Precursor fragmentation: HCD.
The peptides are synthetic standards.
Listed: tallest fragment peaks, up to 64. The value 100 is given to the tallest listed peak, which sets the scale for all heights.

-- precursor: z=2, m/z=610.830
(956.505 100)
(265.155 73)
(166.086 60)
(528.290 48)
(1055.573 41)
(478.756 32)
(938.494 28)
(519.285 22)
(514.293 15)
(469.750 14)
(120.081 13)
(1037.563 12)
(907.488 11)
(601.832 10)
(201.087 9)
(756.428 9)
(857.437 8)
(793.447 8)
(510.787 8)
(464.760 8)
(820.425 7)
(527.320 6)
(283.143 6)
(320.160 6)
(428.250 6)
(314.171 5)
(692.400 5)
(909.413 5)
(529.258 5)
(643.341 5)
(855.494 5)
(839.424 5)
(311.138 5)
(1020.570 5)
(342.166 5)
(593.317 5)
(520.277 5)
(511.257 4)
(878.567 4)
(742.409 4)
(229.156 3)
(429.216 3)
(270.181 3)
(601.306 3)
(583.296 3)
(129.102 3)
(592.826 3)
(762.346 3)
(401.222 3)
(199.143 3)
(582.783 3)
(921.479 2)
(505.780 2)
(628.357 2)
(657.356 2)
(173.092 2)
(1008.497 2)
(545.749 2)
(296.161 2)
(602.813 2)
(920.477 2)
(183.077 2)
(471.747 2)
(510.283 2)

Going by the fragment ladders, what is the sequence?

Precursor m/z 610.830 at 2+ works out to 1219.645 Da neutral mass.

y series from the C-terminal end, starting value H2O + H+ (19.018):
y1 166.086: +147.068 = F
y2 265.155: +99.069 = V
y ion 692.400: +427.245 = an unresolved gap
y ion 793.447: +101.047 = T
y ion 907.488: +114.041 = N
y ion 1020.570: +113.082 = L/I
Last y -> MH+ (whole peptide): 200.08 = tentatively A + E, order unknown

b series read N-terminus first; origin at a proton (1.007):
b2 201.087: +200.080 = tentatively A + E, order unknown
b3 314.171: +113.084 = L/I
b5 529.258: +215.087 = tentatively N + T, or Q + S, order unknown
b6 657.356: +128.098 = K
b8 857.437: +200.081 = tentatively A + E, order unknown
b9 956.505: +99.068 = V
b10 1055.573: +99.068 = V
Delta mass, final b ion to full peptide (MH+ minus water): 147.07 = F

What the steps support is (200.080 Da)LNTK(200.081 Da)VVF; they leave the rest open. I and L are not distinguished.

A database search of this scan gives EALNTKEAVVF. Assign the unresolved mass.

EA weighs 200.080, for the gap of 200.080.
EA weighs 200.080, for the gap of 200.081.
Peptide mass: 1219.645 Da (calculated).

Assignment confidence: confident
Assigned peaks: 120.08 (Imm-F); 166.09 (y1); 173.09 (a2); 183.08 (b2-H2O); 199.14 (internal VV); 201.09 (b2); 265.16 (y2); 270.18 (internal AVV); 296.16 (b3-H2O); 314.17 (b3); 428.25 (internal KEAV); 469.75 (b9-H2O^2); 478.76 (b9^2); 510.79 (y9^2); 519.29 (b10-H2O^2); 528.29 (b10^2); 529.26 (b5); 657.36 (b6); 692.40 (y6); 793.45 (y7); 839.42 (b8-H2O); 857.44 (b8); 907.49 (y8); 938.49 (b9-H2O); 956.51 (b9); 1020.57 (y9); 1037.56 (b10-H2O); 1055.57 (b10)